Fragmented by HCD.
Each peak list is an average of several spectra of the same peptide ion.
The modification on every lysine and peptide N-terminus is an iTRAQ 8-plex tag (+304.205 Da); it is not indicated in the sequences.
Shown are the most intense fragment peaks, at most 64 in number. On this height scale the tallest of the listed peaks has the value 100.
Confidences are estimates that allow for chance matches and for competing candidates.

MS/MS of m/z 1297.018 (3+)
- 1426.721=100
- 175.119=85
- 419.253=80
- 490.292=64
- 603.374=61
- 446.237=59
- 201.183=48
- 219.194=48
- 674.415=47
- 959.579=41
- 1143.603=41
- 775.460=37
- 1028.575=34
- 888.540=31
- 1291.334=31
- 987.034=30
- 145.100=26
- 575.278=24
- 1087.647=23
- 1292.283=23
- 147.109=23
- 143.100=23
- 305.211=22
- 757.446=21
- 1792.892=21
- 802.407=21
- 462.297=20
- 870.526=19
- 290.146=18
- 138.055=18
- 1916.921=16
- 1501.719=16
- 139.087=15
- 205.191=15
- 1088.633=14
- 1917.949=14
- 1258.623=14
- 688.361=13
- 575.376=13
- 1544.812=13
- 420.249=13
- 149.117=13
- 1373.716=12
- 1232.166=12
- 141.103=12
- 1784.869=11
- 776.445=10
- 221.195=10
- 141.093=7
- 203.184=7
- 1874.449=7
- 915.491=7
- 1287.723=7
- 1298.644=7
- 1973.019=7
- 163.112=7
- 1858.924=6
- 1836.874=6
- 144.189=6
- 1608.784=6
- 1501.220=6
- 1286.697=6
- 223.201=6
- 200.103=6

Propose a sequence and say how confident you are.
* NALATIAQAQEESLGDNKPADDLLNLEGVDR: 99%

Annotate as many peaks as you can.
175.119 y(1) | 200.103 AQ internal | 290.146 y(2) | 305.211 cleaved tag | 419.253 b(1) | 420.249 b(1) isotope | 446.237 y(4) | 462.297 a(2) | 490.292 b(2) | 575.278 y(5) | 575.376 a(3) | 603.374 b(3) | 674.415 b(4) | 688.361 y(6) | 757.446 b(5)-H2O | 775.460 b(5) | 802.407 y(7) | 870.526 b(6)-H2O | 888.540 b(6) | 915.491 y(8) | 959.579 b(7) | 987.034 y(15) 2+ | 1028.575 y(9) | 1087.647 b(8) | 1088.633 b(8) isotope | 1143.603 y(10) | 1232.166 b(18) 2+ | 1258.623 y(11) | 1291.334 precursor-NH3 3+ | 1373.716 b(21) 2+ | 1426.721 y(13) | 1501.220 y(25) 2+ | 1501.719 y(25) 2+ isotope | 1544.812 b(12) | 1973.019 y(15)

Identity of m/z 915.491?
m/z 915.491 is labelled y(8), which refers to the last 8 residues (LNLEGVDR), charge 1+.

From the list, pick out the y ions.
y1, y2, y4, y5, y6, y7, y8, y9, y10, y11, y13, y15 and y25.

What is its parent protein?
Transcription termination/antitermination protein NusA (nusA, P0AFF6), residues 412 to 442.